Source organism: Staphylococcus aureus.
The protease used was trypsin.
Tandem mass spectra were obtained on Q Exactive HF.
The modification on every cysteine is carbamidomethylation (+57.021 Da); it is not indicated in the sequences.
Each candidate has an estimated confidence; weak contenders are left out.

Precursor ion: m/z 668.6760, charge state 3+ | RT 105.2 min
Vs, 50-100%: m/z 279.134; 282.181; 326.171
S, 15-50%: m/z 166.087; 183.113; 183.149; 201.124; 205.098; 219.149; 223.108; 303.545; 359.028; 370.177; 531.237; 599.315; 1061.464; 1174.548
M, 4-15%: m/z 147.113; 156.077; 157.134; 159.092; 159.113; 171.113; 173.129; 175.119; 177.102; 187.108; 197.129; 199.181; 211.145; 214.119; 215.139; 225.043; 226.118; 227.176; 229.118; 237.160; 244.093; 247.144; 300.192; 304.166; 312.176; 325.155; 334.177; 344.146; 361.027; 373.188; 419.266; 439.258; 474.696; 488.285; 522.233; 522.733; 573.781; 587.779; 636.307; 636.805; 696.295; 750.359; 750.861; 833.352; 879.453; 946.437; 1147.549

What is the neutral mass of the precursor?
A neutral mass of 2003.006 Da follows from (m/z − 1.00728) × 3.

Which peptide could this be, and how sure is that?
LSNEHDHLDIPIDLLPY
Estimated confidence: confident

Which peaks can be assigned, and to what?
173.13 a2+ | 183.11 b2-H2O+ | 201.12 b2+ | 279.13 y2+ | 326.17 internal DIP | 439.26 internal LDIP | 522.23 b9-H2O++ | 522.73 b9-H2O++ isotope | 531.24 b9++ | 587.78 b10++ | 636.31 b11++ | 636.81 b11++ isotope | 696.30 b6+ | 750.36 b13++ | 750.86 b13++ isotope | 833.35 b7+ | 946.44 b8+ | 1061.46 b9+ | 1174.55 b10+

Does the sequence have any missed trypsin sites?
Zero.

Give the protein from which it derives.
Uncharacterized protein (GAY51_10915, A0A6A9H2B2), residues 102 to 118 (not unique: other genes encoding it, 2).

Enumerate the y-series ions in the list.
y2.

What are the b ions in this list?
b2, b6, b7, b8, b9, b10, b11 and b13.